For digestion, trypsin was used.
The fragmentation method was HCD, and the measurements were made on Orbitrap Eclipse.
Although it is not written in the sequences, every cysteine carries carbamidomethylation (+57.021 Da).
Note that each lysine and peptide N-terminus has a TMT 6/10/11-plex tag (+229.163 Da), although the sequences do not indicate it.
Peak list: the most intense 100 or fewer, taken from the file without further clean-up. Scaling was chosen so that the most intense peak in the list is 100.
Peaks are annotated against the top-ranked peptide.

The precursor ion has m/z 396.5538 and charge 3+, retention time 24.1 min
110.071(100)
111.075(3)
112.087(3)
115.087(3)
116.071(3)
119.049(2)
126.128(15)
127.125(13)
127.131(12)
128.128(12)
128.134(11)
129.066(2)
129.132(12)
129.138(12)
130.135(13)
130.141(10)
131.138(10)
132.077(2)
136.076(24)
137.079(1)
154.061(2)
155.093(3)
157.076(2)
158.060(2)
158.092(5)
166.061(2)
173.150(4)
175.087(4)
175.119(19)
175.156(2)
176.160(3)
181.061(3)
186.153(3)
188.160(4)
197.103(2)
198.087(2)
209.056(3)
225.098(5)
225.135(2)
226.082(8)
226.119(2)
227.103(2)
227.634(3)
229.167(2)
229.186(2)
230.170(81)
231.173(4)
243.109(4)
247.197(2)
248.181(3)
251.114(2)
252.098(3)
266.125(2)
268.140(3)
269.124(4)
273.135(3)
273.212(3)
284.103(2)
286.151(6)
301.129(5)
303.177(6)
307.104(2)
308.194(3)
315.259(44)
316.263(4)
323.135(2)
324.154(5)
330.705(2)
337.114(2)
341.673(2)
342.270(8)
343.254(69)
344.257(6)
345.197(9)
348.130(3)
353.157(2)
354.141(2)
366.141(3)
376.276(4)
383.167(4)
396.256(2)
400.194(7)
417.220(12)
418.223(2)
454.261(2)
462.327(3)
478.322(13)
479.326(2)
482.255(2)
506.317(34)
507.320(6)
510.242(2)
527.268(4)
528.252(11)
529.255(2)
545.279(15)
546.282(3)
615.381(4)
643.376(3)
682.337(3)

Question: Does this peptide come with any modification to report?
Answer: Modifications to report: none.

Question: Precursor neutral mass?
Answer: Neutral mass = 3 × (m/z − 1.00728) = 1186.640 Da.

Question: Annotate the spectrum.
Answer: 175.119 is y(1) +R, 303.177 is y(2) +Q, 417.220 is y(3) +N, 545.279 is y(4) +Q, 682.337 is y(5) +H, 341.673 is y(5)++, 343.254 is b(1) +I, 506.317 is b(2) +Y, 643.376 is b(3) +H, 158.092 is y(1)-NH3, 286.151 is y(2)-NH3, 400.194 is y(3)-NH3, 527.268 is y(4)-H2O, 528.252 is y(4)-NH3, 315.259 is a(1), 478.322 is a(2), 615.381 is a(3), 243.109 is internal QN, 266.125 is internal HQ, 273.135 is internal YH-CO, 301.129 is internal YH, 110.071 is Imm-H, 112.087 is Imm-R-NH3, 136.076 is Imm-Y, 230.170 is cleaved tag, 126.128 is reporter, 127.125 is reporter, 127.131 is reporter, 128.128 is reporter, 128.134 is reporter, 129.132 is reporter, 129.138 is reporter, 130.135 is reporter, 130.141 is reporter, 131.138 is reporter, 111.075 is Imm-H isotope, 137.079 is Imm-Y isotope, 231.173 is cleaved tag isotope, 316.263 is a(1) isotope, 344.257 is b(1) isotope, 418.223 is y(3) isotope, 479.326 is a(2) isotope, 507.320 is b(2) isotope, 529.255 is y(4)-NH3 isotope, 546.282 is y(4) isotope

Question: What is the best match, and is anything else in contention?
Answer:
- IYHQNQR (99%)

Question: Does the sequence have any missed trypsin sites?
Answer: Missed cleavages: none.

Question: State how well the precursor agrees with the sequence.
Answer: Referenced to the computed m/z of 396.5543, the error is -1.2 ppm.

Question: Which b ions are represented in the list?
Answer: b1, b2 and b3.